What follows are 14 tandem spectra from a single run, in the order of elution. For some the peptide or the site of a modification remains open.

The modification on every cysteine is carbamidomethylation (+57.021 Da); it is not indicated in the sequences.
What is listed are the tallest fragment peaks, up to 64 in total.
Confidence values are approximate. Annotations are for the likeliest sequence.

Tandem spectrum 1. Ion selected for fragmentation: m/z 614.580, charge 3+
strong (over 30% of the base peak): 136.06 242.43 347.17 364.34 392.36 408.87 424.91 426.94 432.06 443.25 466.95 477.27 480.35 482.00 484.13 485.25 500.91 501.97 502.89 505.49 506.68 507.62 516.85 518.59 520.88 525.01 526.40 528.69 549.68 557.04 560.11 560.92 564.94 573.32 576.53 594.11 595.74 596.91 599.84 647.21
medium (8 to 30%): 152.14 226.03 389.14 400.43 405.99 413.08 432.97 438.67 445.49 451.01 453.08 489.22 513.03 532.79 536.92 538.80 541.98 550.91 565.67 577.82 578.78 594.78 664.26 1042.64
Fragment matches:
| m/z | ion |
|---|---|
| 484.13 | y4 |
| 347.17 | y3 |
| 502.89 | y8++ |
| 560.11 | y9++ |
| 647.21 | y5 |
| 136.06 | Y immonium |
| 445.49 | y7++ |
| 594.78 | y10-H3PO4++ |
Possible sequences:
#1 STTHES[Phospho]DNENYHTAR - weak, 50%
#2 S[Phospho]TTHESDNENYHTAR - very weak, 20%
#3 ST[Phospho]THESDNENYHTAR - very weak, 15%
#4 STT[Phospho]HESDNENYHTAR - very weak, 15%
From protein: DNA mismatch repair protein PMS1 (PMS1, P14242)
Species: Saccharomyces cerevisiae
Observed mass: 1840.718 Da

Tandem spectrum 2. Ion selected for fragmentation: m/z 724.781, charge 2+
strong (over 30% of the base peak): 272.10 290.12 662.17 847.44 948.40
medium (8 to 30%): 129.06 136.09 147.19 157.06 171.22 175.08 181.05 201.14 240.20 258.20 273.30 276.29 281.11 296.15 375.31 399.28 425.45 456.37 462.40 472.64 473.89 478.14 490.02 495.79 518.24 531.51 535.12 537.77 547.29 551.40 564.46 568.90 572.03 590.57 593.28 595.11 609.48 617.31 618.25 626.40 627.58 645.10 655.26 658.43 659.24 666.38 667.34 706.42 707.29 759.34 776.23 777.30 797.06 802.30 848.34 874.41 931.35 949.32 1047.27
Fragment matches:
| m/z | ion |
|---|---|
| 290.12 | b3 |
| 948.40 | y9-H3PO4 |
| 272.10 | b3-H2O |
| 847.44 | y8-H3PO4 |
| 662.17 | y6-H3PO4 |
| 547.29 | y5-H3PO4 |
| 949.32 | y9-H3PO4 M+1 |
| 645.10 | y5 |
| 147.19 | y1 or a2 |
| 157.06 | b2-H2O |
| 129.06 | y1-H2O |
| 874.41 | y7 |
| 258.20 | y2-H2O |
| 175.08 | b2 |
| 776.23 | y7-H3PO4 |
| 848.34 | y8-H3PO4 M+1 |
| 276.29 | y2 |
| 478.14 | y4 |
| 375.31 | a4 |
Possible sequences:
#1 SSDITANDS[Phospho]SDEK - strong, 85%
#2 SSDITANDSS[Phospho]DEK - very weak, 15%
Elemental formula: C52H86N15O31P
Backbone bonds with an ion: 6 of 12
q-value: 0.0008
From protein: Serine/threonine-protein kinase SKY1 (SKY1, Q03656)
Species: Saccharomyces cerevisiae
Observed mass: 1447.547 Da
Stretches of unproven order: I4-A6, N7-D8, S10-D11, E12-K13

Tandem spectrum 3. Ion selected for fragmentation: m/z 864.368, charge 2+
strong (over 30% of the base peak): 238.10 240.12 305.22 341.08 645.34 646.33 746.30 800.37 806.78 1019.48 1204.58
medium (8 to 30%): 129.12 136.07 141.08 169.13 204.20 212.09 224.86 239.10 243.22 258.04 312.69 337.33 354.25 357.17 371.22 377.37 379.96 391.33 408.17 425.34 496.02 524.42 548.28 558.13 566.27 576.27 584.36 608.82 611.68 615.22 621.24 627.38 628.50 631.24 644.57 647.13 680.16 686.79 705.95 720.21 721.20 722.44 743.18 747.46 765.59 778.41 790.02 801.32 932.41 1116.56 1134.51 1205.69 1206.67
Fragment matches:
| m/z | ion |
|---|---|
| 645.34 | y6 |
| 646.33 | y6 M+1 |
| 1204.58 | y12 |
| 746.30 | y7 |
| 305.22 | y3 |
| 1019.48 | y10 |
| 129.12 | y1-H2O |
| 1205.69 | y12 M+1 |
| 204.20 | y2 |
| 548.28 | y5 |
| 627.38 | y6-H2O |
| 747.46 | y7 M+1 |
| 932.41 | y9 |
| 258.04 | b3-H3PO4 |
Possible sequences:
#1 STS[Phospho]PAANSADTPNETGK - moderate, 75%
#2 S[Phospho]TSPAANSADTPNETGK - very weak, 15%
#3 ST[Phospho]SPAANSADTPNETGK - very weak, 5%
From protein: Actin-related protein 4 (ARP4, P80428)
Species: Saccharomyces cerevisiae
Observed mass: 1726.721 Da

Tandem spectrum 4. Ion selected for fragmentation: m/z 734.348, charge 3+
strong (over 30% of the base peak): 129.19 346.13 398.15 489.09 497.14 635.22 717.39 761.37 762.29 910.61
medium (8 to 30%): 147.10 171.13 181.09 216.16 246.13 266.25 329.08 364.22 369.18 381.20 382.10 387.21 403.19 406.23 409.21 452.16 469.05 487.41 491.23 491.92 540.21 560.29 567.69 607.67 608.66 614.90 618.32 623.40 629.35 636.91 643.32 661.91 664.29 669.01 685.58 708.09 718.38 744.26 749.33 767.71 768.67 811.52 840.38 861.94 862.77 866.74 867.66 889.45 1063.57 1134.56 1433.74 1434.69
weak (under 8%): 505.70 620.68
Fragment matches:
| m/z | ion |
|---|---|
| 761.37 | y8 |
| 489.09 | y10++ |
| 717.39 | y15++ |
| 346.13 | y3 |
| 635.22 | y20-H3PO4+++ |
| 762.29 | y8 M+1 |
| 910.61 | y19++ |
| 664.29 | y7 |
| 1063.57 | y11 |
| 607.67 | y19+++ or b13-H3PO4++ |
| 381.20 | b4-H3PO4 or y8++ |
| 811.52 | y17++ |
| 618.32 | y13++ |
| 889.45 | y9 |
| 1433.74 | y15 |
| 1134.56 | y12 |
| 861.94 | y18++ |
| 403.19 | y4 |
| 567.69 | y12++ |
| 1434.69 | y15 M+1 |
| 669.01 | y14++ |
Possible sequences:
#1 IST[Phospho]PTSTPTTASSKPSSSGGNR - weak, 55%
#2 IS[Phospho]TPTSTPTTASSKPSSSGGNR - weak, 40%
From protein: HMG2-induced ER-remodeling protein 1 (HER1, Q12276)
Species: Saccharomyces cerevisiae
Observed mass: 2200.022 Da

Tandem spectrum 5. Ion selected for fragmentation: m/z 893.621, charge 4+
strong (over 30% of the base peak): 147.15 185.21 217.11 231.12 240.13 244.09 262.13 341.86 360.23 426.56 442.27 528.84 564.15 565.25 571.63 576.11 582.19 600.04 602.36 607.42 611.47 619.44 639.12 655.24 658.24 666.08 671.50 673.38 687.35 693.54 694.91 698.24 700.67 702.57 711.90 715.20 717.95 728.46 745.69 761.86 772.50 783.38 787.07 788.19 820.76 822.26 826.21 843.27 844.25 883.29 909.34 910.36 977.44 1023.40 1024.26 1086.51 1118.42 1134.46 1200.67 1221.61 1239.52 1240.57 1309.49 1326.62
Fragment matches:
| m/z | ion |
|---|---|
| 693.54 | y6 |
| 909.34 | y8 |
| 231.12 | b2 |
| 1023.40 | y9 |
| 360.23 | b3 |
| 1326.62 | y12 |
| 822.26 | y7 |
| 910.36 | y8 M+1 |
| 1024.26 | y9 M+1 |
| 262.13 | y2 |
| 1239.52 | y11 |
| 147.15 | y1 |
| 1240.57 | y11 M+1 |
| 564.15 | y5 |
| 1118.42 | b10 |
Possible sequences:
#1 DDEQSNEDNATANNQKDENISSENSEENTSDK - strong, 90%
Elemental formula: C135H211N43O71
Backbone bonds with an ion: 12 of 31
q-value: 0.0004
From protein: Mitochondrial intermembrane space import and assembly protein 40 (MIA40, P36046)
Species: Saccharomyces cerevisiae
Observed mass: 3570.455 Da
Stretches of unproven order: Q4-A10, T11-I20, S22-E23, N28-S30

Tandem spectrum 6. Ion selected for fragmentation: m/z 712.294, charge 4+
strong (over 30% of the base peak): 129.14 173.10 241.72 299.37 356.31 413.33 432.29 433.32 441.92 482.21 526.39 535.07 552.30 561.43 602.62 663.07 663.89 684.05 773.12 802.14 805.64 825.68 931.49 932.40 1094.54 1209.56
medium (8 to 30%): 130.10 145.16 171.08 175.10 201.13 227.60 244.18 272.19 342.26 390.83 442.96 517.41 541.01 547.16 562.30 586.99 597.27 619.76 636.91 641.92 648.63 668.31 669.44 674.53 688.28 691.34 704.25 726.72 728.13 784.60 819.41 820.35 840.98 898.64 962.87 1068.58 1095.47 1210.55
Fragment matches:
| m/z | ion |
|---|---|
| 441.92 | b8++ |
| 931.49 | y9-H3PO4 |
| 129.14 | a1 |
| 173.10 | b3++ |
| 413.33 | b7++ |
| 356.31 | b6++ |
| 561.43 | y5 |
| 482.21 | b4 |
| 535.07 | b10++ |
| 433.32 | b12+++ |
| 805.64 | y7 |
| 1209.56 | y11-H3PO4 |
| 241.72 | b4++ |
| 299.37 | b5++ |
| 932.40 | y9-H3PO4 M+1 |
| 432.29 | y4 |
| 1094.54 | y10-H3PO4 or b20-H3PO4++ |
| 1210.55 | y11-H3PO4 M+1 |
| 840.98 | y15-H3PO4++ |
| 175.10 | y1 |
| 784.60 | y14-H3PO4++ |
| 669.44 | y12-H3PO4++ |
| 898.64 | y16-H3PO4++ |
| 962.87 | y18-H3PO4++ |
| 597.27 | b5 |
| 244.18 | y2-H2O |
| 1068.58 | b10 or y19++ |
| 688.28 | precursor-H3PO4++++ |
Possible sequences:
#1 RGMHDNNGADLDDKDYGS[Phospho]EDEAVSR - strong, 95%
Elemental formula: C109H169N36O50PS
Backbone bonds with an ion: 12 of 24
From protein: Something about silencing protein 10 (SAS10, Q12136)
Species: Saccharomyces cerevisiae
Observed mass: 2845.147 Da
Stretches of unproven order: R1-M3, A9-D10, L11-D12, D13-S18, E19-D20, A22-S24

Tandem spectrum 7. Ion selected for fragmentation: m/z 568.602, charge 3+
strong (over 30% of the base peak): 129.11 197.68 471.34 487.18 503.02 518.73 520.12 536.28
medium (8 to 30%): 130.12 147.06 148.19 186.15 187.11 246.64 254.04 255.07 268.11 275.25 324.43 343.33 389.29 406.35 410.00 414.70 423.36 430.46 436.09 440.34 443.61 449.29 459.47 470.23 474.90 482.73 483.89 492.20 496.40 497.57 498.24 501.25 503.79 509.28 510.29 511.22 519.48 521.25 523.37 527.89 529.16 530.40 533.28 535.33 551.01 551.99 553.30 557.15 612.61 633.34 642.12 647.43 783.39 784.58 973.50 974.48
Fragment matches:
| m/z | ion |
|---|---|
| 520.12 | b4 or b13+++ |
| 536.28 | precursor-H3PO4+++ |
| 129.11 | a1 or y1-H2O |
| 487.18 | y9-H3PO4++ or b13-H3PO4+++ |
| 973.50 | y9-H3PO4 |
| 633.34 | b5 |
| 647.43 | y5 |
| 535.33 | b5-H3PO4 |
| 275.25 | y2 |
| 147.06 | y1 |
| 974.48 | y9-H3PO4 M+1 |
| 389.29 | b7++ |
Possible sequences:
#1 RS[Phospho]PVIGSS[Phospho]LENEKK - moderate, 70%
#2 RS[Phospho]PVIGS[Phospho]SLENEKK - very weak, 30%
From protein: Purine-cytosine permease FCY2 (FCY2, P17064)
Species: Saccharomyces cerevisiae
Observed mass: 1702.784 Da

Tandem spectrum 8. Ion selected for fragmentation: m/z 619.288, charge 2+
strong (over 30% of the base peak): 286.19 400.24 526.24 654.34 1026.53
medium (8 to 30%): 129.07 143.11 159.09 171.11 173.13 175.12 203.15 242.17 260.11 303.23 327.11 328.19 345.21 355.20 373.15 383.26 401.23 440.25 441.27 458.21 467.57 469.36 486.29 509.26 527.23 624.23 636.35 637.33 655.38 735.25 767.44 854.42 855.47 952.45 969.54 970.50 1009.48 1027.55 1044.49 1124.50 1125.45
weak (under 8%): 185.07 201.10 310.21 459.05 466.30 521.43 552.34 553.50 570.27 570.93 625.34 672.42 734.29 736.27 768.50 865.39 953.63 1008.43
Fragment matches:
| m/z | ion |
|---|---|
| 526.24 | y5-H3PO4 |
| 400.24 | y3 |
| 654.34 | y6-H3PO4 |
| 1026.53 | y10-H3PO4 |
| 286.19 | b3 |
| 527.23 | y5-H3PO4 M+1 |
| 355.20 | b4-H2O |
| 175.12 | y1 |
| 1027.55 | y10-H3PO4 M+1 |
| 655.38 | y6-H3PO4 M+1 |
| 735.25 | y6-NH3 |
| 624.23 | y5 |
| 767.44 | y7-H3PO4 |
| 171.11 | b2 |
| 854.42 | y8-H3PO4 |
| 373.15 | b4 |
| 345.21 | a4 |
| 1124.50 | y10 |
| 401.23 | y3 M+1 |
| 952.45 | y8 |
| 855.47 | y8-H3PO4 M+1 |
| 486.29 | b5 |
| 969.54 | y9-H3PO4 |
| 383.26 | y3-NH3 |
| 143.11 | a2 |
| 303.23 | y2 |
| 1125.45 | y10 M+1 |
| 768.50 | y7-H3PO4 M+1 |
| 736.27 | y6-NH3 M+1 |
| 734.29 | y6-H2O |
| 865.39 | y7 |
| 625.34 | y5 M+1 |
| 953.63 | y8 M+1 |
Possible sequences:
#1 IGDSLQGS[Phospho]PQR - very strong, 99%
Elemental formula: C47H81N16O21P
Backbone bonds with an ion: 9 of 10
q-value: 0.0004
From protein: COPII coat assembly protein SEC16 (SEC16, P48415)
Species: Saccharomyces cerevisiae
Observed mass: 1236.561 Da
Stretches of unproven order: G7-S8

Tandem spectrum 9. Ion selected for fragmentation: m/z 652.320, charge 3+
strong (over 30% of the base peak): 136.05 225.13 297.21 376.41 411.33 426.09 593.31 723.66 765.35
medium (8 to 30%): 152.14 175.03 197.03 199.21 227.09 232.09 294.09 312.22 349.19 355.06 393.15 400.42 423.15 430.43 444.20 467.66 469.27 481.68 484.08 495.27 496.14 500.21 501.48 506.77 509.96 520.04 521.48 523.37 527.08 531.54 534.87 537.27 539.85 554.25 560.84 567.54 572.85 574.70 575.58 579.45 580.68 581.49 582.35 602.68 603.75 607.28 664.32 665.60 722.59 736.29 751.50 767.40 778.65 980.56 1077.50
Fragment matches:
| m/z | ion |
|---|---|
| 593.31 | y5 |
| 297.21 | y5++ |
| 765.35 | y7 |
| 426.09 | b7++ or b8-H3PO4++ |
| 496.14 | y4 |
| 664.32 | y6 |
| 175.03 | y1 |
| 1077.50 | b9 |
Possible sequences:
#1 T[Phospho]ESVKPEPEITAPPHSR - moderate, 70%
#2 TES[Phospho]VKPEPEITAPPHSR - very weak, 25%
From protein: Quinidine resistance protein 2 (QDR2, P40474)
Species: Saccharomyces cerevisiae
Observed mass: 1953.938 Da

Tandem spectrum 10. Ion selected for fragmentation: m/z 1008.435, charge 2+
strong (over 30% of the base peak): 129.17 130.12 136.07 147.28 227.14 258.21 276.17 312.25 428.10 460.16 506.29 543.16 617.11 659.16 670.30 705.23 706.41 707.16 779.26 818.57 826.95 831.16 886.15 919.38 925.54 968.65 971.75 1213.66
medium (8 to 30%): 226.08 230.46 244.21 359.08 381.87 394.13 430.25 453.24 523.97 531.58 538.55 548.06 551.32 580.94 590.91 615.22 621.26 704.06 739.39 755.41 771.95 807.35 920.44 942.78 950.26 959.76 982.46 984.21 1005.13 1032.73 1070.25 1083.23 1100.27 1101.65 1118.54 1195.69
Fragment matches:
| m/z | ion |
|---|---|
| 705.23 | y6 |
| 919.38 | y8 |
| 276.17 | y2 |
| 129.17 | y1-H2O |
| 818.57 | y7 |
| 779.26 | y13++ |
| 706.41 | y6 M+1 |
| 506.29 | y4 |
| 1213.66 | b11-H3PO4 |
| 460.16 | b4 |
| 147.28 | y1 |
| 227.14 | b2-NH3 |
| 244.21 | b2 |
| 1032.73 | y9 |
| 984.21 | b8 |
| 226.08 | b2-H2O |
| 739.39 | b6-NH3 |
| 959.76 | precursor-H3PO4++ |
| 920.44 | y8 M+1 |
Possible sequences:
#1 KDTDS[Phospho]ENNITIAQDDEK - strong, 90%
#2 KDT[Phospho]DSENNITIAQDDEK - very weak, 5%
Elemental formula: C77H127N22O39P
Backbone bonds with an ion: 9 of 16
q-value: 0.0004
From protein: Uridine permease (FUI1, P38196)
Species: Saccharomyces cerevisiae
Observed mass: 2014.855 Da
Stretches of unproven order: K1-D2, T3-D4, S5-N8, A12-Q13

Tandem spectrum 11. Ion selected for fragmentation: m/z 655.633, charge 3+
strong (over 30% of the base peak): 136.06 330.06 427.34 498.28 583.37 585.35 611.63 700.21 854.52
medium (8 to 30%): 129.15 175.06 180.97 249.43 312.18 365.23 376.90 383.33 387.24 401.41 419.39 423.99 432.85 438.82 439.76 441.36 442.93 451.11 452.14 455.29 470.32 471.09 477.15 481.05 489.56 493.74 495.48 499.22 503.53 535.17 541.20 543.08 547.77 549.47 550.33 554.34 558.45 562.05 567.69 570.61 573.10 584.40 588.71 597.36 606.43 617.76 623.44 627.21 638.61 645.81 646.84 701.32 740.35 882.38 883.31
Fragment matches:
| m/z | ion |
|---|---|
| 136.06 | b2++ |
| 498.28 | y4 or b4 |
| 611.63 | b5 |
| 700.21 | y6 |
| 585.35 | y5 |
| 854.52 | b7 |
| 175.06 | y1 |
| 129.15 | a1 |
| 312.18 | y2 |
| 383.33 | y3 |
| 882.38 | y8-H3PO4 |
| 701.32 | y6 M+1 |
Possible sequences:
#1 RINNLQDMS[Phospho]LDSDAHR - very strong, 98%
Elemental formula: C75H126N27O31PS
Backbone bonds with an ion: 8 of 15
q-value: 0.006
From protein: Regulatory protein SWI6 (SWI6, P09959)
Species: Saccharomyces cerevisiae
Observed mass: 1963.877 Da
Stretches of unproven order: R1-I2, N3-L5, Q6-D7, M8-L10, S12-D13

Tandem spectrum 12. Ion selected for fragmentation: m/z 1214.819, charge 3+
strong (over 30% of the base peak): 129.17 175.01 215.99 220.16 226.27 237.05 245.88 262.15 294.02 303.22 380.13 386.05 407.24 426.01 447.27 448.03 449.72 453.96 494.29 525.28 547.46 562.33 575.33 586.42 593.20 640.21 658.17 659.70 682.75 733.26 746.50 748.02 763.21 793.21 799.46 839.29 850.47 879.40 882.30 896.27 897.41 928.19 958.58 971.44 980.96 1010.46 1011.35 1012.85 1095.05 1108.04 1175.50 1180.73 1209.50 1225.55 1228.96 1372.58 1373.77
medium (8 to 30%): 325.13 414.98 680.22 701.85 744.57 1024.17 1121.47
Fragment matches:
| m/z | ion |
|---|---|
| 896.27 | y8 |
| 237.05 | b2 |
| 1010.46 | y9 |
| 447.27 | y4 |
| 1209.50 | b22++ |
| 1225.55 | y11 |
| 1372.58 | y12 |
| 839.29 | y7 |
| 562.33 | y5 |
| 175.01 | y1 |
| 593.20 | b6 |
| 262.15 | y2 |
| 1011.35 | y9 M+1 |
| 294.02 | b3 |
| 1373.77 | y12 M+1 |
| 897.41 | y8 M+1 |
| 407.24 | b4 |
| 494.29 | b5 |
| 1121.47 | y10-NH3 |
| 680.22 | b7 |
Possible sequences:
#1 VHGISVSADFDS[Phospho]DNEDNEDGSFSQNGYNDNASR - weak, 50%
#2 VHGISVS[Phospho]ADFDSDNEDNEDGSFSQNGYNDNASR - very weak, 25%
#3 VHGISVSADFDSDNEDNEDGS[Phospho]FSQNGYNDNASR - very weak, 20%
From protein: Epsin-3 (ENT3, P47160)
Species: Saccharomyces cerevisiae
Observed mass: 3641.435 Da

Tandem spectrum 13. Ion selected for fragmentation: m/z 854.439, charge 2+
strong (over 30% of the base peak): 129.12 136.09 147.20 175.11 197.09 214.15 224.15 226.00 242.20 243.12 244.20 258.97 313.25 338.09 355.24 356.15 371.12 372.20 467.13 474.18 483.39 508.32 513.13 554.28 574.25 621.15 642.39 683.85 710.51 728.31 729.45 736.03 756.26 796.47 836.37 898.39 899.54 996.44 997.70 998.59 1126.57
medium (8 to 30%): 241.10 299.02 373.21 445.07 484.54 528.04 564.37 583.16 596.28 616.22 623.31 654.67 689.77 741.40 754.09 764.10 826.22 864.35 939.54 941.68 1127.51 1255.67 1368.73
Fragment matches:
| m/z | ion |
|---|---|
| 242.20 | b2 |
| 214.15 | a2 |
| 244.20 | y2 |
| 355.24 | b3 |
| 129.12 | y1-H2O |
| 483.39 | y5-H3PO4 |
| 554.28 | y6-H3PO4 |
| 996.44 | y10 |
| 313.25 | y3-H3PO4 |
| 147.20 | y1 |
| 224.15 | b2-H2O |
| 1126.57 | y12-H3PO4 |
| 596.28 | b5-NH3 |
| 939.54 | y9 |
| 1368.73 | y14-H3PO4 |
| 826.22 | y8 |
| 741.40 | a7 |
| 1255.67 | y13-H3PO4 |
Possible sequences:
#1 QLLEEVGLSSAGIS[Phospho]PK - very strong, 99%
Elemental formula: C71H123N18O28P
Backbone bonds with an ion: 7 of 15
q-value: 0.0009
From protein: mRNA-binding protein PUF2 (PUF2, Q12221)
Species: Saccharomyces cerevisiae
Observed mass: 1706.863 Da
Stretches of unproven order: Q1-L2, E4-V6, S9-S14

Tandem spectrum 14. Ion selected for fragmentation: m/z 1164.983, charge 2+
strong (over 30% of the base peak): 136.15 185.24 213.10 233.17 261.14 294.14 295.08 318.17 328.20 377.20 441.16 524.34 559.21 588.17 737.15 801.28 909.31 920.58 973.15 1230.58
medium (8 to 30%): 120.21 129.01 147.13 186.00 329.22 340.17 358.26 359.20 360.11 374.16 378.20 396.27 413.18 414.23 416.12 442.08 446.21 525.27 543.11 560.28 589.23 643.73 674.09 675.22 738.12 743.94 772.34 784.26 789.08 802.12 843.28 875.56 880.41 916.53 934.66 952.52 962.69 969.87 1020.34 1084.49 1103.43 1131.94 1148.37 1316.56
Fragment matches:
| m/z | ion |
|---|---|
| 588.17 | y4 or b5 |
| 185.24 | a2 |
| 213.10 | b2 |
| 294.14 | y2 |
| 973.15 | y8 |
| 441.16 | y3 |
| 136.15 | Y immonium |
| 328.20 | b3 |
| 801.28 | y6 |
| 1230.58 | y10 |
| 147.13 | y1 |
| 129.01 | y1-H2O |
| 1084.49 | y9-NH3 |
| 442.08 | y3 M+1 |
| 916.53 | y7 |
| 784.26 | y6-NH3 |
| 802.12 | y6 M+1 |
| 120.21 | F immonium |
Possible sequences:
#1 IVDPYGGS[Phospho]DDEQGDNVFM[Oxidation]FK - moderate, 80%
#2 IVDPY[Phospho]GGSDDEQGDNVFM[Oxidation]FK - very weak, 20%
From protein: U3 small nucleolar RNA-associated protein 14 (UTP14, Q04500)
Species: Saccharomyces cerevisiae
Observed mass: 2327.951 Da

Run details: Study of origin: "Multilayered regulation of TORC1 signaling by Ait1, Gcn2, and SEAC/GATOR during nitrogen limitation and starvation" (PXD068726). Origin (species): Saccharomyces cerevisiae. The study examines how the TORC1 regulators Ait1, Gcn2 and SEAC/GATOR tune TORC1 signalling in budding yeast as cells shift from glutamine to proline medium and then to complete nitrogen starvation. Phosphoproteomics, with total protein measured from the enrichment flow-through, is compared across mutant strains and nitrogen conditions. The proteins were cleaved with trypsin. Mass spectrometer used: Orbitrap Fusion Lumos. The fragment scans are low resolution (about ±0.5 m/z).